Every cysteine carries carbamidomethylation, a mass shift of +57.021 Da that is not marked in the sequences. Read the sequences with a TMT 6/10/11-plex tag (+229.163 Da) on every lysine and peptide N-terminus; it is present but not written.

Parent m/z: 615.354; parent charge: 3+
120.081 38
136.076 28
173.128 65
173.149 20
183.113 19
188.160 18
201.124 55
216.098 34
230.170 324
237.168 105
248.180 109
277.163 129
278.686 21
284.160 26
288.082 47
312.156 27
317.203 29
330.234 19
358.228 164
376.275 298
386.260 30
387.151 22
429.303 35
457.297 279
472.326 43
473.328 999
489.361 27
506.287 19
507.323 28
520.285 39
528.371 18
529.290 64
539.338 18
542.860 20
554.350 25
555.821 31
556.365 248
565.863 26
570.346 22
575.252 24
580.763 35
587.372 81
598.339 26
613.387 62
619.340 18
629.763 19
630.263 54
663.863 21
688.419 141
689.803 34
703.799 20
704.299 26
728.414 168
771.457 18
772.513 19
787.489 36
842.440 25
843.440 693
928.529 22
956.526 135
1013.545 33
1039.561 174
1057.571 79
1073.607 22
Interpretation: QVVGDDLTVTNPK
Confidence in the match: 99%
Modifications: only the fixed ones | Formula: C75[13C]8H140N18[15N]2O26 | Theoretical neutral mass: 1843.0457 Da | Intensity explained: 79% | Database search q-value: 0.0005 | From protein: Alpha-enolase (ENO1, P06733) | Protein positions: 314-326 | Taxon: Homo sapiens | Measured neutral mass: 1843.040 Da | Residues whose order the peaks leave open: none
Ion assignments:
- y(1), 376.28
- y(2), 473.33
- y(2)++, 237.17
- y(3), 587.37
- y(4), 688.42
- y(5), 787.49
- b(1), 358.23
- b(2), 457.30
- b(3), 556.37
- b(4), 613.39
- b(5), 728.41
- b(6), 843.44
- b(7), 956.53
- b(8), 1057.57
- y(3)-NH3, 570.35
- b(3)-NH3, 539.34
- b(8)-H2O, 1039.56
- a(1), 330.23
- a(2), 429.30
- a(3), 528.37
- a(7), 928.53
- internal TV-CO, 173.13
- internal TV-H2O, 183.11
- internal TV, 201.12
- internal TN, 216.10
- internal GDD, 288.08
- internal VGDD, 387.15
- whole tag, 230.17

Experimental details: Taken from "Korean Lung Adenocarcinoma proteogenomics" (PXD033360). Sampled organism(s): Homo sapiens. The sample: material: lung tissue; clinical group: never-smoker lung adenocarcinoma without EGFR or ALK alteration; extract: tryptic peptides, high-pH reversed-phase fraction, global proteome; fraction: 11. Proteolysis: trypsin. Instrument: Q Exactive; fragmentation: HCD.